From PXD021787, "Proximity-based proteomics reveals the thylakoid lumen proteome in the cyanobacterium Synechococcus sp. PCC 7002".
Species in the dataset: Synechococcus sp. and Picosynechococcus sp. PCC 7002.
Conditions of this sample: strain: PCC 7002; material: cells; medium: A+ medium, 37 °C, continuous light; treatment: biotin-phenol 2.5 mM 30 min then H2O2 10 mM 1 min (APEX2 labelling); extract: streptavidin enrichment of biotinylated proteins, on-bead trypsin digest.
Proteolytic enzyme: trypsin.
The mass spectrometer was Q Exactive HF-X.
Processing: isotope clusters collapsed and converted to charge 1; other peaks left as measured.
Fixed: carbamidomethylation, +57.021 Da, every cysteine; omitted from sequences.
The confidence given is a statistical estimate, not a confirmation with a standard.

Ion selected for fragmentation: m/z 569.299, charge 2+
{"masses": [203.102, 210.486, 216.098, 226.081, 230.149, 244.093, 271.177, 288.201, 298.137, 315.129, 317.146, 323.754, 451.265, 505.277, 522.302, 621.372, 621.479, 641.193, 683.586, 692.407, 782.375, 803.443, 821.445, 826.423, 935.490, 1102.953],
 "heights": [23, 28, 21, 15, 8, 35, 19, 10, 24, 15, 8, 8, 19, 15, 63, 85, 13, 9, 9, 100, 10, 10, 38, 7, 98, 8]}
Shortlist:
- TTNEAVAYLR: 0.99
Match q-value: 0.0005
Source protein: Ribosomal protein uS12 methylthiotransferase RimO (rimO, B1XPZ7)
Assignments: 288.201: y2; 451.265: y3; 522.302: y4; 621.372: y5; 692.407: y6; 821.445: y7; 935.490: y8; 203.102: b2; 317.146: b3; 271.177: y2-NH3; 505.277: y4-NH3; 803.443: y7-H2O; 216.098: internal TN; 226.081: internal NE-H2O; 244.093: internal NE; 315.129: internal NEA